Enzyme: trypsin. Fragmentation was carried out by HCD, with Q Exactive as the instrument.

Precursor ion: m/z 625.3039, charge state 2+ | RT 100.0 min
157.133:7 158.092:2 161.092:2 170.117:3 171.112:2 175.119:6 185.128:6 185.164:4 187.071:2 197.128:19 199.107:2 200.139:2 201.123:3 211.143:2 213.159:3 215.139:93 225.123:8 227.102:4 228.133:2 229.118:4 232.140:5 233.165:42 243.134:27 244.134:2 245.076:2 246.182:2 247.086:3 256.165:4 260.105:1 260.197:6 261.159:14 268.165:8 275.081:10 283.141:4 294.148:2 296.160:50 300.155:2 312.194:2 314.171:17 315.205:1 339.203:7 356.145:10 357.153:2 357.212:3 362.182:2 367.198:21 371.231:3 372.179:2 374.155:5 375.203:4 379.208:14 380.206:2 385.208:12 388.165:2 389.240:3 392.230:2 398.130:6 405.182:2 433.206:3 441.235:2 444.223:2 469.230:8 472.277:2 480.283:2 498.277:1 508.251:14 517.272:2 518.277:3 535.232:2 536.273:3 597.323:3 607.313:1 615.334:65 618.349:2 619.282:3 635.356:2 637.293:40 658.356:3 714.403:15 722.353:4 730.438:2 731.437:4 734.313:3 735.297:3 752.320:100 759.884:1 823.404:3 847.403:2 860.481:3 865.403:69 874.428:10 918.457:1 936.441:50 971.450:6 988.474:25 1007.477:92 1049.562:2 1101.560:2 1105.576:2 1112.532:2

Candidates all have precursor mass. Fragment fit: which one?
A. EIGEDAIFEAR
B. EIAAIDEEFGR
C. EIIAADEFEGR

Option: B; peptide: EIAAIDEEFGR. Matched b and y fragment ions: 6 for A, 13 for B and 7 for C.

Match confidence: 0.99
Annotation: 157.133 (internal IA-CO); 158.092 (y1-NH3); 175.119 (y1); 185.128 (internal IA); 201.123 (internal ID-CO); 215.139 (a2); 225.123 (b2-H2O); 229.118 (internal ID); 232.140 (y2); 243.134 (b2); 245.076 (internal DE); 256.165 (internal IAA); 296.160 (b3-H2O); 300.155 (internal AID); 314.171 (b3); 357.212 (a4); 362.182 (y3-NH3); 367.198 (b4-H2O); 379.208 (y3); 385.208 (b4); 433.206 (y7 2+); 480.283 (b5-H2O); 508.251 (y4); 619.282 (y5-H2O); 637.293 (y5); 734.313 (y6-H2O); 735.297 (y6-NH3); 752.320 (y6); 865.403 (y7); 936.441 (y8); 1007.477 (y9)
Apparently also in the isolation window: FLNC[Carbamidomethyl]VPEELK/2 at m/z 624.82, with 260.197 (y2); 261.159 (b2); 375.203 (b3); 389.240 (y3); 518.277 (y4); 535.232 (b4); 615.334 (y5); 714.403 (y6); 874.428 (y7); 988.474 (y8); 1101.560 (y9)